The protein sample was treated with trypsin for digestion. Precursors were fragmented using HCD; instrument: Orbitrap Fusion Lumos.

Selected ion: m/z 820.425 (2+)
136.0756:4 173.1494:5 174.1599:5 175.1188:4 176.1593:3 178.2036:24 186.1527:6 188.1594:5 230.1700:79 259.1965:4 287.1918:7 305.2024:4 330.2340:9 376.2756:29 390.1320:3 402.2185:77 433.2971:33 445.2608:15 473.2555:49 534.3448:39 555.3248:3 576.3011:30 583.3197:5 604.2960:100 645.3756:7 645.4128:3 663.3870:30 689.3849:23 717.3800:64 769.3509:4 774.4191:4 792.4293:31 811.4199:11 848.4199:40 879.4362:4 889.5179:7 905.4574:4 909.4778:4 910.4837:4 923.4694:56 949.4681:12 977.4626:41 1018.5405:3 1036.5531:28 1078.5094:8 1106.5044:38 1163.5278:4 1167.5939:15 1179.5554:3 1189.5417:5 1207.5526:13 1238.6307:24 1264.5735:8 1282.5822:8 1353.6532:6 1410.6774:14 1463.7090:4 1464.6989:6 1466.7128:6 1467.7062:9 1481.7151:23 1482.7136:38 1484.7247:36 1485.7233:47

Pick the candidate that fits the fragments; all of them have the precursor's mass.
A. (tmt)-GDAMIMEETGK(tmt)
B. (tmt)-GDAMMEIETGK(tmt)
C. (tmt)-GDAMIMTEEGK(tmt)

Candidate A. Matched b and y ions stand at 20 for A, 16 for B and 18 for C.

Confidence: high
Peak labels: b4 (604.2960), cleaved tag (230.1700), b2 (402.2185), b5 (717.3800), y6 (923.4694), b3 (473.2555), b7 (977.4626), b6 (848.4199), y3 (534.3448), b8 (1106.5044), y2 (433.2971), y5 (792.4293), y4 (663.3870), a4 (576.3011), y1 (376.2756), y7 (1036.5531), y9 (1238.6307), a5 (689.3849), y8 (1167.5939), a3 (445.2608), b9 (1207.5526), a7 (949.4681), precursor-H2O²⁺ (811.4199), b10 (1264.5735), a8 (1078.5094), b1 (287.1918), y4-H2O (645.3756), y10 (1353.6532), b9-H2O (1189.5417), y6-H2O (905.4574), a1 (259.1965), y5-H2O (774.4191), y7-H2O (1018.5405), a9 (1179.5554), internal MEE (390.1320)